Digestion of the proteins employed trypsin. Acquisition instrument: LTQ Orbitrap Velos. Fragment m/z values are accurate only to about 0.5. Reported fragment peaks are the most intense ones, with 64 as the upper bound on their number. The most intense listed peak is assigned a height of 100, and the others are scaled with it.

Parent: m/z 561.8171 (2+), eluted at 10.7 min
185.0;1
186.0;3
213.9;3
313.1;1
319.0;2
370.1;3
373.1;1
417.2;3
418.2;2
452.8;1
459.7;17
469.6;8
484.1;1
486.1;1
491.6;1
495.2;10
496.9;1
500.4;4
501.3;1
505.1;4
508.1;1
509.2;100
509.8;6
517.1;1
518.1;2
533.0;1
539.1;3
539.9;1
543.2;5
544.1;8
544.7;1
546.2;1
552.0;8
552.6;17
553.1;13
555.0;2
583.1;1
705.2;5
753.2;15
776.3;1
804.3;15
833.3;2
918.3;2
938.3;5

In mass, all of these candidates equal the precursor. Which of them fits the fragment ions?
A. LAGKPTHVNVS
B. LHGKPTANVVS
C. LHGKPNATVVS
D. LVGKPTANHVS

A - LAGKPTHVNVS. Looking at matched b and y ions, we get 14 for A, 7 for B, 5 for C and 5 for D.

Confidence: 99%
Marked peaks:
319.0: y3
753.2: y7
938.3: y9
469.6: y9^2
505.1: y10^2
370.1: b4
705.2: b7
804.3: b8
918.3: b9
459.7: b9^2
509.2: b10^2
213.9: a3
552.6: p-H2O^2